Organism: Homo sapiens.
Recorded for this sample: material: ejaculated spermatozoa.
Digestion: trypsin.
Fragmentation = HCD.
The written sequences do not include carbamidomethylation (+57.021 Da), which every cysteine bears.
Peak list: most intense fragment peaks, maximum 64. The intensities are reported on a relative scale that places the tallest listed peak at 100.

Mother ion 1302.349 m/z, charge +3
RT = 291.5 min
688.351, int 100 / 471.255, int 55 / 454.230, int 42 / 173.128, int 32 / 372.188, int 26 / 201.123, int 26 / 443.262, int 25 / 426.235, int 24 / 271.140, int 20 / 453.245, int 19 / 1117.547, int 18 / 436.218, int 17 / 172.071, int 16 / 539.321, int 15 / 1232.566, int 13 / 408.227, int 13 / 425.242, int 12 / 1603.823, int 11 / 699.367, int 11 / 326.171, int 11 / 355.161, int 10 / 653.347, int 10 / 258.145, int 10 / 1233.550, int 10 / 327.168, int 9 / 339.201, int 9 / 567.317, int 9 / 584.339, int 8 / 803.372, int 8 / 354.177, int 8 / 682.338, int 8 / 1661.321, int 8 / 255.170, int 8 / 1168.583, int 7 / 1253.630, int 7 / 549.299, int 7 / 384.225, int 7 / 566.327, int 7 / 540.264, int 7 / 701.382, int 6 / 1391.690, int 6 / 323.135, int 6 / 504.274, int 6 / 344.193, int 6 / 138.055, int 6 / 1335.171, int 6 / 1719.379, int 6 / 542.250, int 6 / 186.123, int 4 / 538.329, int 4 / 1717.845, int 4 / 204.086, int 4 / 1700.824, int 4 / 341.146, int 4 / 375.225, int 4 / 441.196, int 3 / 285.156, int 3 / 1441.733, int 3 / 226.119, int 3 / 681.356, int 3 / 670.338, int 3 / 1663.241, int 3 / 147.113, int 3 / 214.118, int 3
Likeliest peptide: SLGNVIDPLDVIYGISLQGLHNQLLN(deam)SNLDPSEVEK 0.90
PTMs: deamidation on N26 | Elemental formula: C172H278N44O59 | Theoretical neutral mass: 3904.0106 Da | Share of listed intensity explained: 76% | Source protein: Valine--tRNA ligase (VARS1, P26640) | Precursor neutral mass: 3904.025 Da
What each peak is:
147.113 y1
375.225 y3
504.274 y4
688.351 y6
803.372 y7
1117.547 y10
1232.566 y11
1700.824 y15
1168.583 y21^2
1253.630 y23^2
1335.171 y24^2
1391.690 y25^2
1603.823 y29^2
1661.321 y30^2
201.123 b2
258.145 b3
372.188 b4
471.255 b5
584.339 b6
699.367 b7
670.338 y6-H2O
1441.733 y13-NH3
354.177 b4-H2O
355.161 b4-NH3
453.245 b5-H2O
454.230 b5-NH3
566.327 b6-H2O
567.317 b6-NH3
681.356 b7-H2O
682.338 b7-NH3
173.128 a2
344.193 a4
443.262 a5
172.071 internal-GN
186.123 internal-NV-CO
214.118 internal-NV
271.140 internal-GNV
285.156 internal-LGN
326.171 internal-IDP
384.225 internal-LGNV
441.196 internal-DPLD
701.382 internal-PLDVIY